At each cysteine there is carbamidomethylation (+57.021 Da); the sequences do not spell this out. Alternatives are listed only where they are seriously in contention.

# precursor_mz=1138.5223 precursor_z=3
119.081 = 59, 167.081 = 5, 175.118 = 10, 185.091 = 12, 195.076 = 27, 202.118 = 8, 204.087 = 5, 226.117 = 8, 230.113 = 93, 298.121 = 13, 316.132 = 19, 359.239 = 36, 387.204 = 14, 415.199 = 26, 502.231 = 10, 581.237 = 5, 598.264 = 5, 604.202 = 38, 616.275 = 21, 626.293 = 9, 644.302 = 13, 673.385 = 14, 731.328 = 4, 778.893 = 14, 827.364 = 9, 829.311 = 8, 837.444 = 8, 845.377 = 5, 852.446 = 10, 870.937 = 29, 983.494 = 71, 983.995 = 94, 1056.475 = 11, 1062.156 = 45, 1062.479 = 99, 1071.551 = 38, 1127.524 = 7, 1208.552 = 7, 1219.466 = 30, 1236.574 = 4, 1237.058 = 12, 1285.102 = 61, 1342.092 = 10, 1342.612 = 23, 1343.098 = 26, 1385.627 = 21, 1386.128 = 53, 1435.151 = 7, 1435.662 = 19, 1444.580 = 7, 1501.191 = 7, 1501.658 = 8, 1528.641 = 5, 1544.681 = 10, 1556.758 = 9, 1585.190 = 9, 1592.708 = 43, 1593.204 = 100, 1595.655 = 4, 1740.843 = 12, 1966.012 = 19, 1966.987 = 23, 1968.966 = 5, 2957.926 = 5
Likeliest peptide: TQPSMVSNPGSCSDPQPSPEMKPHSYLDAIR
Confidence in the match: 90%
Mass error: -1.0 ppm
Share of listed intensity explained: 66%
Protein: E3 ubiquitin-protein ligase makorin-2 (MKRN2, Q9H000)
Protein positions: 122-152
Taxon: Homo sapiens
Stretches of unproven order: T1-Q2, P3-M5, G10-D14, P15-Q16, P17-S18, P19-K22, P23-H24, S25-D28, A29-I30
Peaks accounted for:
1593.20 → y(29)^2 isotope
984.00 → y(17)^2 isotope
230.11 → b(2)
983.49 → y(17)^2
1285.10 → y(23)^2
1386.13 → y(25)^2 isotope
1062.16 → y(29)^3
1592.71 → y(29)^2
1071.55 → y(9)
604.20 → internal PGSCSD
359.24 → y(3)
870.94 → y(15)^2
415.20 → internal PSMV
1385.63 → y(25)^2
616.28 → internal PSMVSN
316.13 → internal PSM
1435.66 → y(26)^2 isotope
778.89 → y(13)^2
298.12 → internal PSM-H2O
644.30 → b(6)
1740.84 → y(15)
502.23 → internal PSMVS
1342.09 → y(24)^2
175.12 → y(1)
1556.76 → y(13)
626.29 → b(6)-H2O
827.36 → b(8)-H2O
837.44 → y(7)
202.12 → a(2)
1435.15 → y(26)^2
845.38 → b(8)
1236.57 → y(22)^2
731.33 → b(7)

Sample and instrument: Organism(s): Homo sapiens. Conditions of this sample: extract: whole proteome; method: triplex SILAC (light/medium/heavy), basic reversed-phase fractionation, Q Exactive; silac mix: light lenalidomide 1 uM, medium lenalidomide 10 uM, heavy DMSO; fraction: 06. Protein digestion was performed with trypsin. The data were collected using HCD fragmentation.